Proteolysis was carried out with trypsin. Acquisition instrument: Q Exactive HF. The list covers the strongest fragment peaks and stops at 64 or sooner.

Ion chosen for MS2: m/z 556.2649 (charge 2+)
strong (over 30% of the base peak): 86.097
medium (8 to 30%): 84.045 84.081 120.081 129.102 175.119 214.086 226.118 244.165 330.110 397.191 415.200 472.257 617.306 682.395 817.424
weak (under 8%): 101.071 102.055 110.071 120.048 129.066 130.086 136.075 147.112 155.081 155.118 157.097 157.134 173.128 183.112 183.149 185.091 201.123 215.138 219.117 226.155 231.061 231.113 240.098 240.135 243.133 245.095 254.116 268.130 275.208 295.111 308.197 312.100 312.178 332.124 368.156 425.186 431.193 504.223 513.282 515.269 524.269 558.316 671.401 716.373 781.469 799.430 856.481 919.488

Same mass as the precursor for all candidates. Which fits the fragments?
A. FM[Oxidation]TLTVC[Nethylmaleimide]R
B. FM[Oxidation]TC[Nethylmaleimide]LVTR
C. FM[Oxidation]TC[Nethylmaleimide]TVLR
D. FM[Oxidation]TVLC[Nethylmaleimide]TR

D, FM[Oxidation]TVLC[Nethylmaleimide]TR. The matched b and y ions number 4 for A, 4 for B, 4 for C and 6 for D.

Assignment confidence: 99%
Annotation: y1 = 175.119, y3 = 504.223, y4 = 617.306, y5 = 716.373, y6 = 817.424, b2 = 295.111, b2-CH4SO = 231.113, precursor-CH4SO++ = 524.269, imm. L/I = 86.097, imm. F = 120.081
Further peaks fit a co-eluting peptide: SPM[Oxidation]VPLPMPK/2 at m/z 556.80, with y1 = 147.112, b2 = 185.091, y2 = 244.165, b3 = 332.124, b4 = 431.193, y4 = 472.257, y6 = 682.395